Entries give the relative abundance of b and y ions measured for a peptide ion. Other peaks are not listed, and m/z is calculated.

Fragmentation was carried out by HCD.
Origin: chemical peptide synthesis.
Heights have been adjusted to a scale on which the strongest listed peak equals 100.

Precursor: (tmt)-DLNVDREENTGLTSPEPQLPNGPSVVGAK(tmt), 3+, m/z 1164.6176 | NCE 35
[
Masse 943.577, Int. 100 = y8;
Masse 1000.492, Int. 60 = b16^2;
Masse 504.334, Int. 59 = y3;
Masse 1113.048, Int. 57 = b18^2;
Masse 603.403, Int. 45 = y4;
Masse 1154.673, Int. 28 = y10;
Masse 886.556, Int. 25 = y7;
Masse 786.419, Int. 22 = b5;
Masse 1169.590, Int. 22 = b19^2;
Masse 376.276, Int. 20 = y1;
Masse 843.928, Int. 17 = b13^2;
Masse 793.405, Int. 15 = b12^2;
Masse 345.197, Int. 13 = b1;
Masse 702.471, Int. 10 = y5;
Masse 447.313, Int. 9 = y2;
Masse 577.840, Int. 8 = y10^2;
Masse 1049.019, Int. 8 = b17^2;
Masse 736.863, Int. 7 = b11^2;
Masse 572.324, Int. 6 = b3;
Masse 1773.882, Int. 6 = b14;
Masse 789.503, Int. 5 = y6;
Masse 1200.606, Int. 5 = b8;
Masse 1314.649, Int. 5 = b9;
Masse 1585.802, Int. 5 = b12;
Masse 1686.850, Int. 5 = b13;
Masse 671.393, Int. 4 = b4;
Masse 443.782, Int. 3 = y7^2;
Masse 458.281, Int. 3 = b2;
Masse 600.807, Int. 3 = b8^2;
Masse 657.828, Int. 3 = b9^2;
Masse 708.352, Int. 3 = b10^2;
Masse 935.971, Int. 3 = b15^2;
Masse 1071.563, Int. 3 = b7;
Masse 1492.869, Int. 3 = y13;
Masse 536.285, Int. 2 = b7^2;
Masse 746.938, Int. 2 = y13^2;
Masse 1415.696, Int. 2 = b10;
Masse 1472.718, Int. 2 = b11;
Masse 1558.789, Int. 2 = b28^2
]

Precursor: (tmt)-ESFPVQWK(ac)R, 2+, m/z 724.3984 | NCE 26
[
Masse 593.313, Int. 100 = b3;
Masse 359.213, Int. 98 = b1;
Masse 175.119, Int. 86 = y1;
Masse 855.484, Int. 85 = y6;
Masse 1089.584, Int. 53 = y8;
Masse 917.493, Int. 50 = b6;
Masse 446.245, Int. 48 = b2;
Masse 789.434, Int. 38 = b5;
Masse 1273.678, Int. 31 = b8;
Masse 1103.572, Int. 24 = b7;
Masse 1002.552, Int. 21 = y7;
Masse 659.362, Int. 20 = y4;
Masse 531.304, Int. 13 = y3;
Masse 345.224, Int. 11 = y2;
Masse 637.343, Int. 10 = b8^2;
Masse 690.366, Int. 8 = b4
]

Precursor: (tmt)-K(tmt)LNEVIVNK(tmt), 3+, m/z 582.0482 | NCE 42
[
Masse 472.302, Int. 100 = b4^2;
Masse 521.837, Int. 55 = b5^2;
Masse 490.319, Int. 41 = y2;
Masse 589.387, Int. 38 = y3;
Masse 407.781, Int. 27 = b3^2;
Masse 376.276, Int. 25 = y1;
Masse 578.379, Int. 25 = b6^2;
Masse 702.471, Int. 23 = y4;
Masse 943.598, Int. 13 = b4;
Masse 294.218, Int. 11 = b1^2;
Masse 1042.666, Int. 9 = b5;
Masse 587.428, Int. 8 = b1;
Masse 627.913, Int. 8 = b7^2;
Masse 801.540, Int. 6 = y5;
Masse 1155.750, Int. 5 = b6;
Masse 350.760, Int. 4 = b2^2;
Masse 814.555, Int. 4 = b3;
Masse 930.582, Int. 3 = y6;
Masse 1044.625, Int. 3 = y7;
Masse 1157.709, Int. 3 = y8;
Masse 700.512, Int. 2 = b2;
Masse 684.934, Int. 1 = b8^2
]

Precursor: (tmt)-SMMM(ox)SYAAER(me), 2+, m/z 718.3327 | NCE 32
[
Masse 189.135, Int. 100 = y1;
Masse 317.202, Int. 35 = b1;
Masse 448.243, Int. 25 = b2;
Masse 579.283, Int. 24 = b3;
Masse 710.347, Int. 21 = y6;
Masse 1247.531, Int. 15 = b9;
Masse 623.315, Int. 14 = y5;
Masse 1047.451, Int. 10 = b7;
Masse 813.351, Int. 9 = b5;
Masse 1118.488, Int. 9 = b8;
Masse 976.414, Int. 8 = b6;
Masse 726.319, Int. 7 = b4;
Masse 1119.463, Int. 7 = y9;
Masse 389.214, Int. 5 = y3;
Masse 460.251, Int. 5 = y4;
Masse 857.382, Int. 5 = y7;
Masse 988.423, Int. 5 = y8;
Masse 318.177, Int. 2 = y2
]

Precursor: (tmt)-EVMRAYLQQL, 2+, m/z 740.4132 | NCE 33
[
Masse 674.866, Int. 100 = b9^2;
Masse 610.837, Int. 54 = b8^2;
Masse 359.213, Int. 25 = b1;
Masse 1121.614, Int. 17 = y9;
Masse 546.807, Int. 16 = b7^2;
Masse 1220.666, Int. 16 = b8;
Masse 260.160, Int. 15 = y2;
Masse 490.265, Int. 12 = b6^2;
Masse 458.281, Int. 11 = b2;
Masse 1092.607, Int. 11 = b7;
Masse 1022.545, Int. 7 = y8;
Masse 388.219, Int. 6 = y3;
Masse 745.423, Int. 6 = b4;
Masse 979.523, Int. 6 = b6;
Masse 408.734, Int. 5 = b5^2;
Masse 589.322, Int. 5 = b3;
Masse 132.102, Int. 3 = y1;
Masse 891.505, Int. 3 = y7;
Masse 816.460, Int. 2 = b5
]

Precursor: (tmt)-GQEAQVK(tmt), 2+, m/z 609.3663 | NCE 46
[
Masse 743.389, Int. 100 = b5;
Masse 376.276, Int. 97 = y1;
Masse 544.293, Int. 95 = b3;
Masse 615.330, Int. 66 = b4;
Masse 287.192, Int. 57 = b1;
Masse 415.250, Int. 48 = b2;
Masse 475.344, Int. 47 = y2;
Masse 603.403, Int. 35 = y3;
Masse 674.440, Int. 23 = y4;
Masse 842.457, Int. 17 = b6;
Masse 803.482, Int. 13 = y5
]

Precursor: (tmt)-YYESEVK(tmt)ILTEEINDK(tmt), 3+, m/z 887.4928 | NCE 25
[
Masse 1143.101, Int. 100 = b15^2;
Masse 376.276, Int. 82 = y1;
Masse 792.458, Int. 55 = b9^2;
Masse 735.916, Int. 36 = b8^2;
Masse 972.024, Int. 36 = b12^2;
Masse 605.346, Int. 27 = y3;
Masse 679.374, Int. 27 = b7^2;
Masse 907.503, Int. 27 = b11^2;
Masse 1028.566, Int. 27 = b13^2;
Masse 1077.562, Int. 27 = y7;
Masse 393.234, Int. 18 = b1;
Masse 718.430, Int. 18 = y4;
Masse 842.982, Int. 18 = b10^2;
Masse 847.472, Int. 18 = y5;
Masse 880.532, Int. 18 = y11^2;
Masse 976.515, Int. 18 = y6;
Masse 988.569, Int. 18 = y13^2;
Masse 491.303, Int. 9 = y2;
Masse 1085.588, Int. 9 = b14^2;
Masse 1303.731, Int. 9 = y9
]

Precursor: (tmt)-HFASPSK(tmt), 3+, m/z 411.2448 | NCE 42
[
Masse 367.229, Int. 100 = b1;
Masse 463.308, Int. 48 = y2;
Masse 376.276, Int. 21 = y1;
Masse 514.298, Int. 16 = b2;
Masse 560.361, Int. 14 = y3;
Masse 184.118, Int. 7 = b1^2;
Masse 257.652, Int. 7 = b2^2;
Masse 280.684, Int. 6 = y3^2;
Masse 585.335, Int. 5 = b3;
Masse 647.393, Int. 3 = y4;
Masse 293.171, Int. 2 = b3^2
]

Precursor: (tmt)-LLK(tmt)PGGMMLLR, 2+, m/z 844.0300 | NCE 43
[
Masse 343.254, Int. 100 = b1;
Masse 175.119, Int. 87 = y1;
Masse 874.464, Int. 72 = y8;
Masse 456.338, Int. 49 = b2;
Masse 578.370, Int. 48 = b7^2;
Masse 643.890, Int. 43 = b8^2;
Masse 813.596, Int. 32 = b3;
Masse 512.850, Int. 24 = b6^2;
Masse 1231.722, Int. 17 = y9;
Masse 1512.941, Int. 14 = b10;
Masse 288.203, Int. 11 = y2;
Masse 532.328, Int. 11 = y4;
Masse 616.364, Int. 9 = y9^2;
Masse 720.390, Int. 7 = y6;
Masse 777.411, Int. 7 = y7
]

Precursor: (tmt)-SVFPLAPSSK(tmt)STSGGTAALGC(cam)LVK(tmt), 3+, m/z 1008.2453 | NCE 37
[
Masse 563.339, Int. 100 = b3;
Masse 376.276, Int. 85 = y1;
Masse 416.271, Int. 85 = b2;
Masse 317.202, Int. 46 = b1;
Masse 1090.111, Int. 41 = y18^2;
Masse 844.513, Int. 39 = b6;
Masse 773.476, Int. 37 = b5;
Masse 805.480, Int. 30 = y5;
Masse 475.344, Int. 28 = y2;
Masse 1230.698, Int. 17 = y21^2;
Masse 1053.086, Int. 15 = b18^2;
Masse 588.428, Int. 13 = y3;
Masse 918.564, Int. 13 = y6;
Masse 736.948, Int. 11 = b10^2;
Masse 989.602, Int. 11 = y7;
Masse 1017.567, Int. 11 = b17^2;
Masse 1125.630, Int. 11 = y19^2;
Masse 660.392, Int. 9 = b4;
Masse 748.459, Int. 9 = y4;
Masse 780.464, Int. 7 = b11^2;
Masse 874.503, Int. 7 = b13^2;
Masse 954.553, Int. 7 = y15^2;
Masse 998.069, Int. 7 = y16^2;
Masse 1060.639, Int. 7 = y8;
Masse 1275.729, Int. 7 = y11;
Masse 1304.233, Int. 7 = y22^2;
Masse 830.987, Int. 4 = b12^2;
Masse 982.049, Int. 4 = b16^2;
Masse 1109.628, Int. 4 = b19^2;
Masse 1138.139, Int. 4 = b20^2;
Masse 1362.761, Int. 4 = y12;
Masse 1463.809, Int. 4 = y13;
Masse 1041.585, Int. 2 = y17^2
]

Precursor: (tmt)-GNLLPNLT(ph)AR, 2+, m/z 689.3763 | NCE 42
[
Masse 514.319, Int. 100 = b3;
Masse 627.403, Int. 97 = b4;
Masse 175.119, Int. 51 = y1;
Masse 401.235, Int. 49 = b2;
Masse 246.156, Int. 37 = y2;
Masse 838.498, Int. 15 = b6;
Masse 287.192, Int. 14 = b1;
Masse 724.456, Int. 2 = b5;
Masse 951.582, Int. 2 = b7
]